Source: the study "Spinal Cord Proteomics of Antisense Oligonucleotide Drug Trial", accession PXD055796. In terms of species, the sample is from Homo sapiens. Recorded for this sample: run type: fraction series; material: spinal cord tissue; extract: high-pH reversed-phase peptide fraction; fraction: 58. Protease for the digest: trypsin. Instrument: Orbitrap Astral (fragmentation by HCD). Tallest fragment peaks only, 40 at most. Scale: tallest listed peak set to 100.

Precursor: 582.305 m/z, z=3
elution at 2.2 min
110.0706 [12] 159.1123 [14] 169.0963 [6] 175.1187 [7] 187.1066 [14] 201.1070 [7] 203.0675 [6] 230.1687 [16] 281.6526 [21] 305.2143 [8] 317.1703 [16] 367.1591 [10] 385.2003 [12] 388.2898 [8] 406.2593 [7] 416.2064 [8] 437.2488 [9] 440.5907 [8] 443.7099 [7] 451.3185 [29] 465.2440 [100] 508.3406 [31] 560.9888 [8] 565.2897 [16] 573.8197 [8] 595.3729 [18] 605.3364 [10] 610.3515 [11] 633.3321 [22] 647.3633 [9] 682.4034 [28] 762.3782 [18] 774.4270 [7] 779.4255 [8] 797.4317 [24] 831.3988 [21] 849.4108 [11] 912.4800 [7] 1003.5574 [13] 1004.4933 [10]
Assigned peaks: 451.3185 y1 +K(+304.21), 508.3406 y2 +G, 595.3729 y3 +S, 682.4034 y4 +S, 797.4317 y5 +D, 465.2440 b1 +(+304.21)-C(+57.02), 633.3321 b3 +PA, 762.3782 b4 +E, 849.4108 b5 +S, 779.4255 y5-H2O, 831.3988 b5-H2O, 437.2488 a1, 605.3364 a3, 159.1123 internal-SV-CO, 169.0963 internal-PA, 187.1066 internal-SV, 203.0675 internal-DS, 305.2143 whole tag
Peptide call: (+304.21)-C(+57.02)PAESVDSSGK(+304.21)
Chance of being right: 99%
Alternatives: -
PTMs: a TMTpro tag on the N-terminus, carbamidomethylation on C1 and a TMTpro tag on K11 | Chemical formula: C60[13C]14H123N15[15N]4O26S | Calculated monoisotopic mass: 1743.8958 Da | Matched intensity: 63% | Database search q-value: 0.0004 | Measured neutral mass: 1743.893 Da | Residues whose order the peaks leave open: P2-A3